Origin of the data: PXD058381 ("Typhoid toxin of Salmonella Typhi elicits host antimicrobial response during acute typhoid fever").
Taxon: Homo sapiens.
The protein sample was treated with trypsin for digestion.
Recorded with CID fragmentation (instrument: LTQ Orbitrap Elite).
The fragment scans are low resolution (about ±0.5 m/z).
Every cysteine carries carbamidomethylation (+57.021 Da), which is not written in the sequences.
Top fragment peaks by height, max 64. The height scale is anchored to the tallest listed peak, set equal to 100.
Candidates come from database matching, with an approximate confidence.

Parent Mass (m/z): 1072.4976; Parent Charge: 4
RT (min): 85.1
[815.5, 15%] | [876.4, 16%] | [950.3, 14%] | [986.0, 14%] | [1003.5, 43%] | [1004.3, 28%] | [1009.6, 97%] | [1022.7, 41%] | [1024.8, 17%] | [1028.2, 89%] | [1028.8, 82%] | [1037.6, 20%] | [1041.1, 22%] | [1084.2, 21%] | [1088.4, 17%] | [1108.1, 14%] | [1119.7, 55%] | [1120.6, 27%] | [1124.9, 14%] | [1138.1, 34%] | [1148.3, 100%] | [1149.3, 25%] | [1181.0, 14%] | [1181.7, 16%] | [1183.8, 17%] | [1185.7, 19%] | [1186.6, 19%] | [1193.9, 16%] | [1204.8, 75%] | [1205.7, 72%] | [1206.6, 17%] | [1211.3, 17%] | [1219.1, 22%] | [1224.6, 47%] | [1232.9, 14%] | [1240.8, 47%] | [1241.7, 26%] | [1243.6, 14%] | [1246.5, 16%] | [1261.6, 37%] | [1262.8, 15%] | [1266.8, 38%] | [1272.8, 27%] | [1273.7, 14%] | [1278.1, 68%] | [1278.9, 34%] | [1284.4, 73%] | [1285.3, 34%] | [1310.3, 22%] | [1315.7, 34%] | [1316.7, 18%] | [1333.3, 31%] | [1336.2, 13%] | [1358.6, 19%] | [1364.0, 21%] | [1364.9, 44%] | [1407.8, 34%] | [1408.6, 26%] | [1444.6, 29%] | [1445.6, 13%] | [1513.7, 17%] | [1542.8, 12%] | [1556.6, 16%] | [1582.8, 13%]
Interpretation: VDGALCMEKSLGPNSCSANGPGLYLIHGPNLYCYSDVEK with an M+1 precursor
Probability: 0.55
Other candidates: VDGALCMEKSLGPNSCSAN[Deamidated]GPGLYLIHGPNLYCYSDVEK (confidence 0.25)
Either deamidation, or the instrument picked a heavier isotope.
Observed mass: 4285.961 Da (M+1 peak)
Identified fragments, assuming the first: 1148.3 y20++, 1028.2 y28+++, 1204.8 b11 or y21++, 1284.4 y23++, 1119.7 y19++, 1224.6 y33+++, 1240.8 y22++, 1261.6 b12, 1407.8 y25++, 1444.6 y12, 1364.0 y24++, 1358.6 b13, 1024.8 b20++, 1513.7 y27++, 876.4 b8, 1262.8 b12 isotope, 1243.6 b12-H2O, 1445.6 y12 isotope